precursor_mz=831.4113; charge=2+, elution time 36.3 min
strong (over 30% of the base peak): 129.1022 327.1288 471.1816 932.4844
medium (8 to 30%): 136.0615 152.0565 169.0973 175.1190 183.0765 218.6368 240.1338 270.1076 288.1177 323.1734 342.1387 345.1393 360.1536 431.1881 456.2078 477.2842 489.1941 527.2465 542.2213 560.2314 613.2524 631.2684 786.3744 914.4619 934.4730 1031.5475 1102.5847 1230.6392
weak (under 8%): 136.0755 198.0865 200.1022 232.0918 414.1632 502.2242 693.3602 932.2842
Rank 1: [+42.0106]-SASGSGAAVPAATDAMKK
Probability correct: 0.99
Mods: acetylation on the N-terminus; Formula: C68H116N20O26S; Precursor mass error: -0.6 ppm; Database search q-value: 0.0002; Protein: Cystathionine beta-lyase (ALT_5007, A0AAN4TB94); Order not shown by the fragments: S1-S3, P10-A12, T13-D14, A15-K18
Fragment matches: 477.28 -> y4; 693.36 -> y6 +TD; 932.48 -> y9 +PAA; 1031.55 -> y10 +V; 1102.58 -> y11 +A; 1230.64 -> y13 +GA; 288.12 -> b3 +[+42.0106]-SAS; 345.14 -> b4 +G; 489.19 -> b6 +SG; 560.23 -> b7 +A; 631.27 -> b8 +A; 129.10 -> y1-H2O; 914.46 -> y9-H2O; 183.08 -> b2-H2O; 270.11 -> b3-H2O; 327.13 -> b4-H2O; 414.16 -> b5-H2O; 471.18 -> b6-H2O; 542.22 -> b7-H2O; 613.25 -> b8-H2O; 169.10 -> internal-PA; 200.10 -> internal-GAA; 232.09 -> internal-SGS; 240.13 -> internal-PAA; 456.21 -> internal-PAATD; 527.25 -> internal-PAATDA

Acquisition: Conditions of this sample: material: conidial surface peptides (trypsin shaving); medium: potato dextrose agar. The digest was prepared with trypsin. MS/MS acquired on Q Exactive HF.